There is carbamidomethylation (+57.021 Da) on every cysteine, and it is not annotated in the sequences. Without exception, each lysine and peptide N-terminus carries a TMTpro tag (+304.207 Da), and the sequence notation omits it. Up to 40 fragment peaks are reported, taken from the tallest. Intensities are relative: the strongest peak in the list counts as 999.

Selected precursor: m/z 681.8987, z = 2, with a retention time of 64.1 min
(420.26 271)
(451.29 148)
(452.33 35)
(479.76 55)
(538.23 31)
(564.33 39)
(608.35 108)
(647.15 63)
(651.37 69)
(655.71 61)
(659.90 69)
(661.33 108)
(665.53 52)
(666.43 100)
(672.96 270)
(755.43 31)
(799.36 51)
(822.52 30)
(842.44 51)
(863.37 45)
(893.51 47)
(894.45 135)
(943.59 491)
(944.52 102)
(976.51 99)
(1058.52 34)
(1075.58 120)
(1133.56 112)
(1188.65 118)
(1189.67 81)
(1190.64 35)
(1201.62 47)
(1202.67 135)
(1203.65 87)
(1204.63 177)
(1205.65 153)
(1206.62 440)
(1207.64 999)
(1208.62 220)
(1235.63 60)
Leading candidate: DTSAPSLVLR (prob. 99%)
Modifications: only the fixed ones | Chemical formula: C53[13C]7H104N14[15N]2O19 | Calculated monoisotopic mass: 1361.7839 Da | Bonds covered: 7 of 9 | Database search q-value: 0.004 | Protein match: Uncharacterized protein (KY5_6637c, A0A291QJN8) | Protein positions: 311-320 | Protein's organism: Streptomyces formicae | Neutral mass: 1361.783 Da | Order not shown by the fragments: A4-S6
Peak labels: 420.26: b1 | 608.35: b3 | 651.37: a4 | 661.33: b4-H2O | 666.43: y6-H2O | 672.96: p-H2O++ | 755.43: y7 | 842.44: y8 | 863.37: b6 | 943.59: y9 | 944.52: y9 M+1 | 976.51: b7 | 1075.58: b8 | 1188.65: b9 | 1189.67: b9 M+1

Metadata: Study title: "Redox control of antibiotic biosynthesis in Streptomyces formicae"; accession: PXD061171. Sample origin: Streptomyces formicae. Sample details: material: whole-cell biomass; medium: SFM agar; time: 5 days growth. Proteolysis: trypsin. The measurements used Orbitrap Eclipse as the mass spectrometer and CID for fragmentation. Fragments were measured at unit resolution, so match them within 0.5 m/z.